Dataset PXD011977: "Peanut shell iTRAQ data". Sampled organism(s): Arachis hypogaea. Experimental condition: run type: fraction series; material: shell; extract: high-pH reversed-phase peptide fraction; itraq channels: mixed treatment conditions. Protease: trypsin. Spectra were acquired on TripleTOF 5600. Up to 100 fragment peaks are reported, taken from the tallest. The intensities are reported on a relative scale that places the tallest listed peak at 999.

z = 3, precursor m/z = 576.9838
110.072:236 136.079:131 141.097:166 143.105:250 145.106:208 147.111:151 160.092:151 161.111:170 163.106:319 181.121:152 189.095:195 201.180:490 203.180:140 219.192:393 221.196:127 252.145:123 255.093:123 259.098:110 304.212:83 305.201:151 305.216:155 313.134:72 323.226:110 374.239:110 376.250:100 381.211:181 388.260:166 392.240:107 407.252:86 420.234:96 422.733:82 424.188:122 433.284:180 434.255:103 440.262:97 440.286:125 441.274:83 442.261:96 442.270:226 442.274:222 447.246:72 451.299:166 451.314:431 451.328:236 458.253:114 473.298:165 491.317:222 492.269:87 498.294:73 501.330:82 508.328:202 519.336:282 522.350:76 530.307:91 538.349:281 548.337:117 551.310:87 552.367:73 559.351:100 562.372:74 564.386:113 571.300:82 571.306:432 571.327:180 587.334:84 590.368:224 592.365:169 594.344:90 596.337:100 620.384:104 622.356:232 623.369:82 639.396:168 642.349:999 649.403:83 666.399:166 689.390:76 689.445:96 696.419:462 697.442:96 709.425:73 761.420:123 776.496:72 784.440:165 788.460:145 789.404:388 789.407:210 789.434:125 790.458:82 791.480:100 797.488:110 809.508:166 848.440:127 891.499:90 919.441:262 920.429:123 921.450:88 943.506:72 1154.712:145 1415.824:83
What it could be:
  [+304.2054]-HEAFMLGTSK[+304.2054] 99%
Modified residues: an iTRAQ 8-plex tag on the N-terminus and an iTRAQ 8-plex tag on K10
Precursor mass error: -11.2 ppm
Intensity explained: 24%
Cleavages seen: 9 of 9
Precursor neutral mass: 1727.930 Da
Stretches of unproven order: none
Marked peaks: 110.072 immonium H, 442.270 b1, 451.314 y1, 538.349 y2, 571.306 b2, 639.396 y3, 642.349 b3, 696.419 y4, 761.420 a4, 789.407 b4, 791.480 y5-18, 809.508 y5